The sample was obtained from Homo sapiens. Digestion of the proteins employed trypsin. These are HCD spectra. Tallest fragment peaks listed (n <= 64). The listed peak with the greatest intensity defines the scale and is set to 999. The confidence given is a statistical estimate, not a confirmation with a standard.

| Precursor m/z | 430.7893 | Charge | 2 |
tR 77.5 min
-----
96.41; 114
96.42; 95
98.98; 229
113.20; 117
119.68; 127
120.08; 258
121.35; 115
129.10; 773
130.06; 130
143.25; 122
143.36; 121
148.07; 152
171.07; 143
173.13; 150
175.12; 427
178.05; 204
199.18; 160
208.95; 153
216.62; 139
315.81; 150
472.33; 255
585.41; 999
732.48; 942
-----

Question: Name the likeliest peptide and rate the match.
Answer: KFLALLR
Certainty: 0.99

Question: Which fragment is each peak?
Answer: F immonium 120.08, y1 175.12, y4 472.33, y5 585.41, y6 732.48

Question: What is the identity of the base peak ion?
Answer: The signal at m/z 585.41 corresponds to y5, namely the last 5 residues (LALLR), charge 1+.

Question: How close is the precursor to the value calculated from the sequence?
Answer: The error is -0.4 ppm relative to the theoretical m/z of 430.7895.

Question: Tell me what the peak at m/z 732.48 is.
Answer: The ion y6 gives the peak at m/z 732.48; it corresponds to the last 6 residues (FLALLR), charge 1+.

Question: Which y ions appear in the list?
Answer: y1, y4, y5 and y6.